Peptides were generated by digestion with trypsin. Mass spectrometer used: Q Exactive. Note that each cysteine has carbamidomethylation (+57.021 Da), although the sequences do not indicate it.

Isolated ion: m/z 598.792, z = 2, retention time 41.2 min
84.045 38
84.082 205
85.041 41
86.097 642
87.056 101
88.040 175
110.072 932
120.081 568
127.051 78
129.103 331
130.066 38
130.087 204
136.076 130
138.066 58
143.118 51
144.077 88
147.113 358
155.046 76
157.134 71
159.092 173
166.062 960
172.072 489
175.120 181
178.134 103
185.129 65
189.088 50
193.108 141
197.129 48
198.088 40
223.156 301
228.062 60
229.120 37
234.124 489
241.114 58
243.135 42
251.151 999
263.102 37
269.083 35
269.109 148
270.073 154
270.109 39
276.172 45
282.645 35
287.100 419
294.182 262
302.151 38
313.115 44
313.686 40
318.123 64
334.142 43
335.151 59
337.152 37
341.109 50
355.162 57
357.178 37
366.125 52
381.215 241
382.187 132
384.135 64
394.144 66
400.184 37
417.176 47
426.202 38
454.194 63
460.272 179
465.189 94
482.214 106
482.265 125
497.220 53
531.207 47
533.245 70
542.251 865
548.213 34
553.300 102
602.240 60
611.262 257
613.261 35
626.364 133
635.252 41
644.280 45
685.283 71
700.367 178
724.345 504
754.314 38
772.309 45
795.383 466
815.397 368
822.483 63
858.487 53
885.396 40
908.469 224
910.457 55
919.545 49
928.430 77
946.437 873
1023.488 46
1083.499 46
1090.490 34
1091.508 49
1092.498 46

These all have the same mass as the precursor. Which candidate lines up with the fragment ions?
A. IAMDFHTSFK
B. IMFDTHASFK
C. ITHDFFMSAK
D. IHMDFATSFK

(D)

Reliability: 99%
Peak labels: [(147.113, "y1"), (294.182, "y2"), (381.215, "y3"), (482.265, "y4"), (553.300, "y5"), (700.367, "y6"), (815.397, "y7"), (946.437, "y8"), (1083.499, "y9"), (542.251, "y9^2"), (251.151, "b2"), (497.220, "b4"), (129.103, "y1-18"), (130.087, "y1-17"), (276.172, "y2-18"), (928.430, "y8-18"), (533.245, "y9-18^2"), (885.396, "b8-18"), (223.156, "a2"), (189.088, "int. TS"), (241.114, "int. HM-28"), (263.102, "int. DF"), (269.109, "int. HM"), (334.142, "int. DFA"), (384.135, "int. HMD"), (394.144, "int. MDF"), (531.207, "int. HMDF"), (84.082, "imm(K-17)"), (86.097, "imm(L/I)"), (88.040, "imm(D)"), (110.072, "imm(H)"), (120.081, "imm(F)")]